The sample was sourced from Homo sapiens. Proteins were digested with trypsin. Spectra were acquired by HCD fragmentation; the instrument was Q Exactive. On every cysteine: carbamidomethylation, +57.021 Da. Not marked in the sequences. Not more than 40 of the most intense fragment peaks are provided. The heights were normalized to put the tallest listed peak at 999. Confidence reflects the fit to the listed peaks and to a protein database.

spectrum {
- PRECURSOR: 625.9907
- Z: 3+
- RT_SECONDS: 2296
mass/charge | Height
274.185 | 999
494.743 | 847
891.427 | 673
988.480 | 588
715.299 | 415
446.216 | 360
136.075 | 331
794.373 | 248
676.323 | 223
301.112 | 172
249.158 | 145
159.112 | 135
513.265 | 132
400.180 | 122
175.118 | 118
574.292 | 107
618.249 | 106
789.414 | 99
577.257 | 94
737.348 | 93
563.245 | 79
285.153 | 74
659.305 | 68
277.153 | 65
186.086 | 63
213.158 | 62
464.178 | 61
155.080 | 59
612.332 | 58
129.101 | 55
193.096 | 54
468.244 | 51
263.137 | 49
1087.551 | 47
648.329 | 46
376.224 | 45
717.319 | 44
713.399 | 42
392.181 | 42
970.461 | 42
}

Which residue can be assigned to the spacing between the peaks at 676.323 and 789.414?
Observed 113.091, residue mass 113.084, matched to leucine or isoleucine (L/I).

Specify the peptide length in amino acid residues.
Length: 17 residues.

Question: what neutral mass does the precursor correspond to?
From (m/z − 1.00728) × 3 we get 1874.950 Da.

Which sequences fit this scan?
YIDGQVLVPPGYGQDVR
P(correct): 0.99

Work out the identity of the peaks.
274.185 is y2; 494.743 is y9++; 891.427 is y8; 988.480 is y9; 446.216 is y8++; 136.075 is imm Y; 794.373 is y7; 676.323 is b6; 301.112 is int DGQ; 249.158 is a2; 400.180 is int DGQV; 175.118 is y1; 574.292 is y5; 618.249 is int PGYGQD; 789.414 is b7; 577.257 is b5; 737.348 is y6; 285.153 is int GQV; 659.305 is b6-NH3; 277.153 is b2; 186.086 is int GQ; 213.158 is int VL; 464.178 is int YGQD; 155.080 is int PG; 1087.551 is y10; 648.329 is a6; 392.181 is b3; 970.461 is y9-H2O

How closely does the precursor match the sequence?
From the calculated m/z, 625.9915, an error of -1.3 ppm follows.

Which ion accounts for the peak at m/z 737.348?
Identity of m/z 737.348: y6 - the last 6 residues (YGQDVR), charge 1+.

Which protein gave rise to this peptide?
Multifunctional protein CAD (CAD, P27708), residues 1794 to 1810.

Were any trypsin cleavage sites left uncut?
No missed cleavages.